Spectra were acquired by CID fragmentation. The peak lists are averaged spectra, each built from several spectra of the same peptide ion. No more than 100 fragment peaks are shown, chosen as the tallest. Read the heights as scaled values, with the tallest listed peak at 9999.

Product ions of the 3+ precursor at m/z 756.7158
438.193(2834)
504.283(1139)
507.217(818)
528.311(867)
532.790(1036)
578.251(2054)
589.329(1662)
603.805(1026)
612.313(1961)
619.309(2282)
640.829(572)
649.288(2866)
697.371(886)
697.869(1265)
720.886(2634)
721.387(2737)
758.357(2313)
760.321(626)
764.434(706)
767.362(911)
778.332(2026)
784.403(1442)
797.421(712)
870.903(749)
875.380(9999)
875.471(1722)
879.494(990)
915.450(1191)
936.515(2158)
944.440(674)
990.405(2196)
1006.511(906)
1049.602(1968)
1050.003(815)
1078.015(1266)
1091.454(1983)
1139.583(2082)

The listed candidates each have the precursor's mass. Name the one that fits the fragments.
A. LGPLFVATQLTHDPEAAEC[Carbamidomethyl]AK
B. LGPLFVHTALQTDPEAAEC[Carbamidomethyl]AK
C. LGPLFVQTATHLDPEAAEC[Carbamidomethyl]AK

Answer: B, LGPLFVHTALQTDPEAAEC[Carbamidomethyl]AK.

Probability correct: 99%
Assigned peaks: 438.193 [y8++], 507.217 [y4+], 528.311 [b5+], 578.251 [y5+], 589.329 [b11++], 649.288 [y6+], 697.371 [b13++], 697.869 [b13++ M+1], 760.321 [y7-H2O+], 764.434 [b7+], 778.332 [y7+], 870.903 [y16++], 875.380 [y8+], 936.515 [b9+], 944.440 [y17++], 990.405 [y9+], 1049.602 [b10+], 1078.015 [y20++], 1091.454 [y10+]